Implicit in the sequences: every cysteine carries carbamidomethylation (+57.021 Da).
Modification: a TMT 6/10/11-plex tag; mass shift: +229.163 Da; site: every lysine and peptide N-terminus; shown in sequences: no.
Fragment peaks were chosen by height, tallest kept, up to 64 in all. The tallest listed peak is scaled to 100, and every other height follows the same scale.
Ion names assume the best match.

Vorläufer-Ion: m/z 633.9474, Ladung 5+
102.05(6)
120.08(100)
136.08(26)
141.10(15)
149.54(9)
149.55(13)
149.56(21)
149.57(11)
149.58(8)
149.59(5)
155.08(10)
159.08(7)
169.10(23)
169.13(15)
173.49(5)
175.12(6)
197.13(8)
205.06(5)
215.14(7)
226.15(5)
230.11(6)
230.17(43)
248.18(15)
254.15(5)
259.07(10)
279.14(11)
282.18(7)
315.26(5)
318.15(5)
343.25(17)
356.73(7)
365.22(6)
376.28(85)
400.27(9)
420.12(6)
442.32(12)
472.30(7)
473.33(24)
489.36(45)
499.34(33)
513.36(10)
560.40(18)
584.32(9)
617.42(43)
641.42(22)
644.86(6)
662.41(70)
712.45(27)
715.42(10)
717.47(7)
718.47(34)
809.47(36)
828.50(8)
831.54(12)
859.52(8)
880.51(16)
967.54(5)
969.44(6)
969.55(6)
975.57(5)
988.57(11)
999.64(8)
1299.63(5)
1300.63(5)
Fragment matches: 376.28 y1 +K | 489.36 y2 +L | 560.40 y3 +A | 617.42 y4 +G | 718.47 y5 +T | 831.54 y6 +I | 999.64 y8 +PA | 343.25 b1 +I | 442.32 b2 +V | 499.34 b3 +G | 662.41 b4 +Y | 809.47 b5 +F | 880.51 b6 +A | 967.54 b7 +S | 1299.63 b10 +GCD | 315.26 a1 | 141.10 int. PA-28 | 155.08 int. GP | 159.08 int. AS | 169.10 int. PA | 169.13 int. PV-28 | 197.13 int. PV | 205.06 int. M[Oxidation]G | 215.14 int. IT | 230.11 int. TGA | 254.15 int. GPV | 282.18 int. PAI | 318.15 int. IM[Oxidation]G | 365.22 int. PVPA | 420.12 int. SGCD | 120.08 imm F | 136.08 imm Y | 230.17 whole tag | 1300.63 b10 isotope
Best match: IVGYFASGCDPSIM[Oxidation]GIGPVPAITGALK, 99%
Modified residues: oxidation on M14
Elemental formula: C138[13C]8H235N31[15N]2O40S2
Theoretical neutral mass: 3164.7020 Da
Matched intensity: 71%
Cleavages seen: 15 of 26
Species: Sus scrofa

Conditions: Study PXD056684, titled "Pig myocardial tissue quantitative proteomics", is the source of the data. Sample origin: Sus scrofa domesticus. Experimental condition: strain: Large White; material: myocardial tissue. Proteins were subjected to digestion with trypsin. Mass spectrometer Orbitrap Fusion, fragmentation HCD.